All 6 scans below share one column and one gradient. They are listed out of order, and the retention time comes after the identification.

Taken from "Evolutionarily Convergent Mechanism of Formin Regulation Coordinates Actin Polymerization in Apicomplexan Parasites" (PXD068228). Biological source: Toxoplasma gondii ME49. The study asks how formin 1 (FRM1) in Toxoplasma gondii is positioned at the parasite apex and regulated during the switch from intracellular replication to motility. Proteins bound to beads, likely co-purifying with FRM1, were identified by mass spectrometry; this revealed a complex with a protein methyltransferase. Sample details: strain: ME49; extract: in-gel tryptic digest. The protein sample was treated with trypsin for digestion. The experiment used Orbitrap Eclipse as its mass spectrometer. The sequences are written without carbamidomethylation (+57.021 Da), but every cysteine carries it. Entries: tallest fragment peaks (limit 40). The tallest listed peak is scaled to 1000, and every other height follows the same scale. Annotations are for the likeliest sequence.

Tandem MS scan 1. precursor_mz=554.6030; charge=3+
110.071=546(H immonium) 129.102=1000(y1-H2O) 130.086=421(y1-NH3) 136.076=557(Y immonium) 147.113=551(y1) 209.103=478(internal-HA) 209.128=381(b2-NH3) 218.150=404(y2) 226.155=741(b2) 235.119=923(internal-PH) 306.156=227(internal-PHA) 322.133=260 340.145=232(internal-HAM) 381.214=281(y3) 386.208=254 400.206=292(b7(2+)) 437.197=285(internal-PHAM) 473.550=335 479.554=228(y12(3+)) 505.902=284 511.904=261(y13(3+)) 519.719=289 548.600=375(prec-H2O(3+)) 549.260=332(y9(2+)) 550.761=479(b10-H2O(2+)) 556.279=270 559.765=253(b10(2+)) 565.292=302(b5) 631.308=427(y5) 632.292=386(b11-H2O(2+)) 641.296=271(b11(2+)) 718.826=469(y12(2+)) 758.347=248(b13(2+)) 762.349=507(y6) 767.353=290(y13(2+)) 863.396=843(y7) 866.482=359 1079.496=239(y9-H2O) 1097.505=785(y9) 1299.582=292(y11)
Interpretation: KPHAMPHTMSYYAK
Conf.: high, 99%
Eluted at 16.8 min

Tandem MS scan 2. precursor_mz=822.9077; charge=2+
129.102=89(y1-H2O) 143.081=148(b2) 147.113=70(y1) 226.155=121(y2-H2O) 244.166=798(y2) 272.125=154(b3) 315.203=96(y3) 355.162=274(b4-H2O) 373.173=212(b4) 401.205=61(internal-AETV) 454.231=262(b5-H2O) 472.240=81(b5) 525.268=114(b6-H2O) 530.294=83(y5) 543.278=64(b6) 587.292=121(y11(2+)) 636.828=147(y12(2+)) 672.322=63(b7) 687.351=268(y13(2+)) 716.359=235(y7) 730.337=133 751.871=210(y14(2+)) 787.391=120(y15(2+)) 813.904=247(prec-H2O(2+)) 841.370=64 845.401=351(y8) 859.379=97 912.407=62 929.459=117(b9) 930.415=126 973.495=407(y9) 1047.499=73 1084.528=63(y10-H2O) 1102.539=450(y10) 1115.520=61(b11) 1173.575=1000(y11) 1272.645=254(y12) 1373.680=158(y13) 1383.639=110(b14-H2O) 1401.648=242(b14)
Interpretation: AAETVAEKEGEQSAPK
Conf.: high, 99%
Eluted at 15.5 min

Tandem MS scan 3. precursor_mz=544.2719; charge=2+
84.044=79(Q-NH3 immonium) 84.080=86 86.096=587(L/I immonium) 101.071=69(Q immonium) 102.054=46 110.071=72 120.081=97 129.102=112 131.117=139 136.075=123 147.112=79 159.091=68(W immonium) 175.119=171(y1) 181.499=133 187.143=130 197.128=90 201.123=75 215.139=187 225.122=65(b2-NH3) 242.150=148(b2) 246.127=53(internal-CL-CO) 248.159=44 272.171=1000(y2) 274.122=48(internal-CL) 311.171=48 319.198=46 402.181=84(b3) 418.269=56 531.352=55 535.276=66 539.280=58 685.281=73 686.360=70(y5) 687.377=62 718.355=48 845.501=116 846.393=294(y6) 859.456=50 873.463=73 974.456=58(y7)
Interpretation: IQCLWDPR
Conf.: high, 99%
Eluted at 57.5 min

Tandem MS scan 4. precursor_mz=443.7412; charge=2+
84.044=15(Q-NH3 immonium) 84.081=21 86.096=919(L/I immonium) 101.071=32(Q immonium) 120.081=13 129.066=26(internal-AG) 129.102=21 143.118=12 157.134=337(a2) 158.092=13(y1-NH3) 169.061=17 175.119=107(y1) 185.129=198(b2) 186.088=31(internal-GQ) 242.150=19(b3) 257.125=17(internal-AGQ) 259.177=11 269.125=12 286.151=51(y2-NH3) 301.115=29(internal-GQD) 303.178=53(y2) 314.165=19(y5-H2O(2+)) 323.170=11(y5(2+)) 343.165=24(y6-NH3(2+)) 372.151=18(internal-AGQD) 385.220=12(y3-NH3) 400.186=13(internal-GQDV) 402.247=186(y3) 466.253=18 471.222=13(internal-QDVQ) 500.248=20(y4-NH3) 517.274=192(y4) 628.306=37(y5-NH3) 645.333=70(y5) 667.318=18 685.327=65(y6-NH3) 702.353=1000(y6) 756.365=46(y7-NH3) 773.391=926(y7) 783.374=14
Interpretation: IAGQDVQR
Conf.: high, 99%
Eluted at 12.4 min

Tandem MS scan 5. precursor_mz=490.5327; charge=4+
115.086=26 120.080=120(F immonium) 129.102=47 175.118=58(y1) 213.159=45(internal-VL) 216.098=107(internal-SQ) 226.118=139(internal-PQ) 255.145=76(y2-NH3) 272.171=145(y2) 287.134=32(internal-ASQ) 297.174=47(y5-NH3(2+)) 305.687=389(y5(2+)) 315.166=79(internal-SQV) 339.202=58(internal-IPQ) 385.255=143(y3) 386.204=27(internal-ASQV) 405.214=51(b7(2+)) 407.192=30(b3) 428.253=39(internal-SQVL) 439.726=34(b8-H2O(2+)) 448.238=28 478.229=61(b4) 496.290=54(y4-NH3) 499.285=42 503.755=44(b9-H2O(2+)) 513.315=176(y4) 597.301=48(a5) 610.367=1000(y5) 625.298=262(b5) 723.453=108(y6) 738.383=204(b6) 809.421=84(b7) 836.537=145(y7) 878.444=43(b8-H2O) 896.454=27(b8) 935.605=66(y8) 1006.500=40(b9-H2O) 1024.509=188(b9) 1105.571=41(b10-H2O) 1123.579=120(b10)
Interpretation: KYDAFLASQVLIPQIPR
Conf.: high, 99%
Eluted at 91.5 min

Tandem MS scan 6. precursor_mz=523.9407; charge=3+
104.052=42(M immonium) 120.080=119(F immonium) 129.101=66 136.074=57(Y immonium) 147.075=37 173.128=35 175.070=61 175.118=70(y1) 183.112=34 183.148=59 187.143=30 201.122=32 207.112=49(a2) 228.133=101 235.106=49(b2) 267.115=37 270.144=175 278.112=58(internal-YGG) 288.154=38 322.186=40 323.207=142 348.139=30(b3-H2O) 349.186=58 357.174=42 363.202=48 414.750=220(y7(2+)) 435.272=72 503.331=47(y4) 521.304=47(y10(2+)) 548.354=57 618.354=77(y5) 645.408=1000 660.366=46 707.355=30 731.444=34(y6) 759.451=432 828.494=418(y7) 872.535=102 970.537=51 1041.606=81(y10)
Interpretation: FSMYGGVPLDSIKR
Conf.: high, 99%
Eluted at 70.1 min